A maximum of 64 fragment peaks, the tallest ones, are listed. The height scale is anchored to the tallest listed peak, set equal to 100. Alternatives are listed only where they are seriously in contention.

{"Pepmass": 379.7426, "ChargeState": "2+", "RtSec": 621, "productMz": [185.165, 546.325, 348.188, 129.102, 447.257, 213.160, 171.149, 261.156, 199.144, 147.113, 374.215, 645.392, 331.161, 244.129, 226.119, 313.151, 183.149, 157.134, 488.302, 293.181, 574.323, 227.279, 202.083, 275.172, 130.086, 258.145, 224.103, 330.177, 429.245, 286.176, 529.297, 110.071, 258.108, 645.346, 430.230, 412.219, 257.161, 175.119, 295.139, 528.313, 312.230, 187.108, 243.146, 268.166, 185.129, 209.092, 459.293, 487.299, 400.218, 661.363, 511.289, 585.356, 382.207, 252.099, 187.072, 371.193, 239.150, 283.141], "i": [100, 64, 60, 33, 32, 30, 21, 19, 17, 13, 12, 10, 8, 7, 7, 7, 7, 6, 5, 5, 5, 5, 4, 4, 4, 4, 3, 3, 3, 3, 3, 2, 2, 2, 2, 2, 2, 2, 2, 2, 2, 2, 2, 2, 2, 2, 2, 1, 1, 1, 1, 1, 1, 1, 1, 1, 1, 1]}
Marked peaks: 185.165 -> a2, 546.325 -> y5, 348.188 -> y3, 129.102 -> y1-H2O, 447.257 -> y4, 213.160 -> b2, 171.149 -> internal VV-CO, 261.156 -> y2, 199.144 -> internal VV, 147.113 -> y1, 645.392 -> y6, 331.161 -> y3-NH3, 244.129 -> y2-NH3, 202.083 -> internal SN, 130.086 -> y1-NH3, 330.177 -> y3-H2O, 429.245 -> y4-H2O, 286.176 -> internal VVS, 529.297 -> y5-NH3, 430.230 -> y4-NH3, 528.313 -> y5-H2O, 312.230 -> b3, 187.108 -> internal VS, 243.146 -> y2-H2O, 268.166 -> internal VVS-H2O, 400.218 -> internal VVSN
Suggested sequence: LVVVSNK
How sure: 99%
Mods: none
Theoretical neutral mass: 757.4698 Da
Bonds covered: 6 of 6
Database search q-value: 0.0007
Precursor neutral mass: 757.471 Da
Order not shown by the fragments: none

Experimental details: Proteins were digested with trypsin. Spectra were acquired by HCD fragmentation.